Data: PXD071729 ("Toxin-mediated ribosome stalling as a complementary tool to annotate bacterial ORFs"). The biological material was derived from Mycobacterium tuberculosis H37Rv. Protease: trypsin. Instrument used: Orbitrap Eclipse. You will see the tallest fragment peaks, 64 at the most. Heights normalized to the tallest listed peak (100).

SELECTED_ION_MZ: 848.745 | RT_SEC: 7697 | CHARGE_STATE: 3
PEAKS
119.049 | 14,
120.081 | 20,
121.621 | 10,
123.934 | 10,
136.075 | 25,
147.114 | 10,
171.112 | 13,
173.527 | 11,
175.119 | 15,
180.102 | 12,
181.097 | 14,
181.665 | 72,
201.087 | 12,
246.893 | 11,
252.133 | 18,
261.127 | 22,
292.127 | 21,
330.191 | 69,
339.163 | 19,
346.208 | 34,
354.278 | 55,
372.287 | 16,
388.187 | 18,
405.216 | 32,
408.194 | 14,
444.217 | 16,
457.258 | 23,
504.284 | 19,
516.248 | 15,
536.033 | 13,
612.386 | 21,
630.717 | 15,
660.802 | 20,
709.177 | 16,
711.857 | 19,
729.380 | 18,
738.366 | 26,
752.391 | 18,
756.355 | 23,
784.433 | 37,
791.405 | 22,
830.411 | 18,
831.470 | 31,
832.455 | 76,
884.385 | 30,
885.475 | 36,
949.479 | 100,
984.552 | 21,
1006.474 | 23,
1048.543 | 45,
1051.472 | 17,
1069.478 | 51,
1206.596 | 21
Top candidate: LM[Oxidation]FYGQGAGGAPTASAVTGDLVM[Oxidation]AAR
Assignment confidence: 90%
PTMs: oxidation on M2 and oxidation on M23; Molecular formula: C109H174N30O36S2; Monoisotopic mass: 2543.2148 Da; Matched intensity: 38%; Backbone bonds with an ion: 9 of 25; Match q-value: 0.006; Source protein: Homoserine dehydrogenase (hom, P9WPX1); Neutral mass: 2543.213 Da
Annotation:
mz,ion
120.081,imm(F)
136.075,imm(Y)
175.119,y1
261.127,b2
408.194,b3
729.380,y15-H2O^2
738.366,y15^2
784.433,y8-CH4SO
791.405,y7
830.411,y8-H2O
884.385,b8
885.475,y9-CH4SO
949.479,y9
1048.543,y10
1051.472,b11-H2O
1069.478,b11
1206.596,y12